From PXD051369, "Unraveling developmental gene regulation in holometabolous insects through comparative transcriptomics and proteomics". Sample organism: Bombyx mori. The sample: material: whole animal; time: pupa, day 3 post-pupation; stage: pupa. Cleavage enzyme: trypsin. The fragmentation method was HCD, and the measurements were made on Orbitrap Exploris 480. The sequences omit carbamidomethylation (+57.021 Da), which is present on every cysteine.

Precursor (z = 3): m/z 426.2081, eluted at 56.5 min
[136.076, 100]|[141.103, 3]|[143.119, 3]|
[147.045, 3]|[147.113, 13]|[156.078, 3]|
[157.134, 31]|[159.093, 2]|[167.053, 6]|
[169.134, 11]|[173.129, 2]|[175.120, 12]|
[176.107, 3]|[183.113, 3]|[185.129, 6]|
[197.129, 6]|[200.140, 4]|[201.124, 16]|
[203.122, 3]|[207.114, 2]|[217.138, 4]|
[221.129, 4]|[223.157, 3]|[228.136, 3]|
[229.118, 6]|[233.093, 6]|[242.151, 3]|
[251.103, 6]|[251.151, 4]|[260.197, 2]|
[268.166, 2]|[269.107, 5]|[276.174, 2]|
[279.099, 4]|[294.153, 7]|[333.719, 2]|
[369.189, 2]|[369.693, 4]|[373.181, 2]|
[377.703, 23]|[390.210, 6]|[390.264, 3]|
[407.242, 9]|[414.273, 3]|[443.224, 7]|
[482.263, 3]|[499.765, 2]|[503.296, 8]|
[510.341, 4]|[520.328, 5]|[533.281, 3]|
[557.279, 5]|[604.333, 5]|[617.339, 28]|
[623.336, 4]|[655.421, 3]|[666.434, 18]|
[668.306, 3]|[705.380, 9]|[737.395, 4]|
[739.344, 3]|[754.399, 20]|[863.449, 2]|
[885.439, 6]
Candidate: YDLMHNINTR (0.99)
Mods: none
Elemental formula: C54H85N17O17S
Calculated mass: 1275.6030 Da
Error: -0.4 ppm
Intensity explained: 54%
Bonds covered: 8 of 9
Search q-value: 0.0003
Species: Bombyx mori
Precursor neutral mass: 1275.602 Da
Residues the ladder does not order: N8-T9
Fragment annotation: 136.076 -> imm Y, 175.120 -> y1, 200.140 -> internal NI-CO, 201.124 -> internal DL-CO, 228.136 -> internal NI, 229.118 -> internal DL, 251.103 -> a2, 269.107 -> internal MH, 279.099 -> b2, 369.189 -> y6-NH3++, 373.181 -> y3-NH3, 377.703 -> y6++, 390.210 -> y3, 443.224 -> y7++, 499.765 -> y8++, 503.296 -> y4, 557.279 -> y9++, 617.339 -> y5, 754.399 -> y6, 885.439 -> y7